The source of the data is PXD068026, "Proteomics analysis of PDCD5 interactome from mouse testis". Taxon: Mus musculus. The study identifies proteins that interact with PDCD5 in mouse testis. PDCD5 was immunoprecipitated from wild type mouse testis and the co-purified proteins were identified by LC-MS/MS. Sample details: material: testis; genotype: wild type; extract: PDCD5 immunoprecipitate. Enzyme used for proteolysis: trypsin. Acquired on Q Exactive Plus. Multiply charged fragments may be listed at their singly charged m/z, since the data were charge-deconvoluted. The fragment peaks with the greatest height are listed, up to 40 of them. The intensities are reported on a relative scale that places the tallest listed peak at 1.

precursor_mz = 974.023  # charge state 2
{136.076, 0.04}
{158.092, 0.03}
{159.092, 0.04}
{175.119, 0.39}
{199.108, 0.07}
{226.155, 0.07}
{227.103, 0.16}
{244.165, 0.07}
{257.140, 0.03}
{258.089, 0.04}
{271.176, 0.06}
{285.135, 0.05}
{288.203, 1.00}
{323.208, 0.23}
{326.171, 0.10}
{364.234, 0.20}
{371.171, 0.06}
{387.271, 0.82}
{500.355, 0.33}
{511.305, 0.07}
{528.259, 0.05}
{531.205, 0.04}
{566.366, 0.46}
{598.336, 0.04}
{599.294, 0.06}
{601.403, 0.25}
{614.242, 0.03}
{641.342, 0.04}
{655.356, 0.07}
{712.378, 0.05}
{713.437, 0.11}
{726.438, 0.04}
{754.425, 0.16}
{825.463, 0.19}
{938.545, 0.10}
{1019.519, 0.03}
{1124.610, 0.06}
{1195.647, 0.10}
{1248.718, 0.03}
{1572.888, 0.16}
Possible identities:
1. LIHFSGVALGEAC(+47.98)TIVLR (0.90)
Calculated mass: 1946.0295 Da
Explained intensity: 66%
Bond coverage: 14 of 17
From protein: T-complex protein 1 subunit beta (Cct2, P80314)
Protein positions: 359-376
Protein's organism: Mus musculus
Neutral mass: 1946.031 Da
Ions assigned: y1-NH3 = 158.092, y1 = 175.119, int(HF-CO) = 257.140, y2-NH3 = 271.176, int(HF) = 285.135, y2 = 288.203, b3 = 364.234, y3 = 387.271, y4 = 500.355, b4 = 511.305, b5 = 598.336, y5 = 601.403, b6 = 655.356, b7 = 754.425, b8 = 825.463, b9 = 938.545, b11 = 1124.610, b12 = 1195.647